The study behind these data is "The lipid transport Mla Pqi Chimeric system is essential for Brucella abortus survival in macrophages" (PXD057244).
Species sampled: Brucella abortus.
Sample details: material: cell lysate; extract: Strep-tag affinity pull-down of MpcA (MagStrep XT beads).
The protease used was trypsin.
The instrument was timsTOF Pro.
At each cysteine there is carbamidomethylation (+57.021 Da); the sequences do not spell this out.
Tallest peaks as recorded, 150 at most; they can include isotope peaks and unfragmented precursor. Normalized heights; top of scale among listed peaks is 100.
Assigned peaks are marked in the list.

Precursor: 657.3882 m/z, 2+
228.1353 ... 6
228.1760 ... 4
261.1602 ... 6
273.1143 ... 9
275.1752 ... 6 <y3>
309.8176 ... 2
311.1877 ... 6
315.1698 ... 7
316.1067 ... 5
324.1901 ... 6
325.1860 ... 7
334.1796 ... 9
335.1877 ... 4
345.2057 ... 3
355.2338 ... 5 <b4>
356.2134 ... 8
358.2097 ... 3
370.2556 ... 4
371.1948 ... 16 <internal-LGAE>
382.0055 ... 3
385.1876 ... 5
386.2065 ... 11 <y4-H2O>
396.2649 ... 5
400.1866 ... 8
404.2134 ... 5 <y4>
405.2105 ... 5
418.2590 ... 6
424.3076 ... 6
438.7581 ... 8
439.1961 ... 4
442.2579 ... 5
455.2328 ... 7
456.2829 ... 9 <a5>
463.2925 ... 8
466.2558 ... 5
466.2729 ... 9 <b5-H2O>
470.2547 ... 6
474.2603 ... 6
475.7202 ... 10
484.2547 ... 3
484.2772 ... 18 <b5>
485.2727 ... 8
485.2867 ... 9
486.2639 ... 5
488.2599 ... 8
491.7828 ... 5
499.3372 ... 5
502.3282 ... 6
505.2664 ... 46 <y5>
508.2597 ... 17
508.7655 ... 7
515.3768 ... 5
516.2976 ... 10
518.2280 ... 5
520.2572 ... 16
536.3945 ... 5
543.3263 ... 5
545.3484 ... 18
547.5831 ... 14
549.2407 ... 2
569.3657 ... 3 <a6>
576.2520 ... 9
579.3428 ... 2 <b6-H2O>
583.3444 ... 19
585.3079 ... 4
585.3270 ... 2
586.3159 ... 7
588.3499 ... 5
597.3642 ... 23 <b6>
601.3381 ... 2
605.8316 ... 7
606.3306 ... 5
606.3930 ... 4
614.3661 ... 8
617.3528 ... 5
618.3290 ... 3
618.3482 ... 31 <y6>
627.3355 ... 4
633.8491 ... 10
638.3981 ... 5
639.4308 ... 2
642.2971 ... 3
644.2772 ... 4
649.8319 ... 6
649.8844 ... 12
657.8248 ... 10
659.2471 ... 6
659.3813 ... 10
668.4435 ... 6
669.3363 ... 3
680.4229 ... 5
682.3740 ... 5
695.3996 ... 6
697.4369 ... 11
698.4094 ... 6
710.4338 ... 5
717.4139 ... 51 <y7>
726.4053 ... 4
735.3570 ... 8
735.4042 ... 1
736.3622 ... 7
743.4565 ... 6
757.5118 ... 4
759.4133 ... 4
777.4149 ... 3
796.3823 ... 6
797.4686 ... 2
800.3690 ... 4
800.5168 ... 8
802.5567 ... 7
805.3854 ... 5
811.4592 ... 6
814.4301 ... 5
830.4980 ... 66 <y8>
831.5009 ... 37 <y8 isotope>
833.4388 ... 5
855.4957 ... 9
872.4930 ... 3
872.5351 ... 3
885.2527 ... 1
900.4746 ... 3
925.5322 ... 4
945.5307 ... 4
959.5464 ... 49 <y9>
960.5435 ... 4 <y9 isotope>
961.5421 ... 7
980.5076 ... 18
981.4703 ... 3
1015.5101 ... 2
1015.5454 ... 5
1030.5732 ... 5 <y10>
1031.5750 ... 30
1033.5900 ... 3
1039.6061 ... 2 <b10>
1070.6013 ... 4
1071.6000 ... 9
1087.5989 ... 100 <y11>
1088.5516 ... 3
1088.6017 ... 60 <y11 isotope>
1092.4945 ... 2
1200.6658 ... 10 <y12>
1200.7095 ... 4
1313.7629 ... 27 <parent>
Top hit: LLGAELVLTEGAK
Certainty: firm
Monoisotopic mass: 1312.7602 Da | Bond coverage: 10 of 12 | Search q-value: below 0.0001